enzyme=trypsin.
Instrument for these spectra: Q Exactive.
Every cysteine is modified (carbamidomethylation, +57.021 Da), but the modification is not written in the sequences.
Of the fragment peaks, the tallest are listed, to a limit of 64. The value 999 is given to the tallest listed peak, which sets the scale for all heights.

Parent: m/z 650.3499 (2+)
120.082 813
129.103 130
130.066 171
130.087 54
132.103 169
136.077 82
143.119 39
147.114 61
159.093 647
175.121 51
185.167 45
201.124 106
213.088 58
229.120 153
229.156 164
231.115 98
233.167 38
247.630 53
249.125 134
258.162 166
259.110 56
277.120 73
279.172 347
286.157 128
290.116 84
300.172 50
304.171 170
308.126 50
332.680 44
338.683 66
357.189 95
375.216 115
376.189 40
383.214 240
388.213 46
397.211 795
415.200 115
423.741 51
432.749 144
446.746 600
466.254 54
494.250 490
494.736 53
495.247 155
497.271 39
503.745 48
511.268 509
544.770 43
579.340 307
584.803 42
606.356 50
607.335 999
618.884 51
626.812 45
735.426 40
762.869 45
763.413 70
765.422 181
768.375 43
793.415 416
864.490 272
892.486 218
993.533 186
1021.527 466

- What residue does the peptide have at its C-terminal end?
  L/I = leucine or isoleucine.

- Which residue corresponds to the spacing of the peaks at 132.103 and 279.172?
  gap=147.069; residue=phenylalanine (F); residue mass=147.068

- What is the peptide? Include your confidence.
  RAEHIWVEFL (0.99)

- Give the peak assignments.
  132.103 = y1+ | 279.172 = y2+ | 357.189 = b3+ | 494.250 = b4+ | 607.335 = b5+ | 304.171 = b5++ | 793.415 = b6+ | 397.211 = b6++ | 892.486 = b7+ | 446.746 = b7++ | 1021.527 = b8+ | 511.268 = b8++ | 584.803 = b9++ | 466.254 = a4+ | 579.340 = a5+ | 765.422 = a6+ | 864.490 = a7+ | 993.533 = a8+ | 201.124 = internal-VE-CO | 229.120 = internal-VE | 249.125 = internal-EF-CO | 258.162 = internal-WV-CO | 259.110 = internal-EF-H2O | 277.120 = internal-EF | 286.157 = internal-WV | 300.172 = internal-IW | 376.189 = internal-VEF | 415.200 = internal-WVE | 120.082 = imm(F) | 159.093 = imm(W)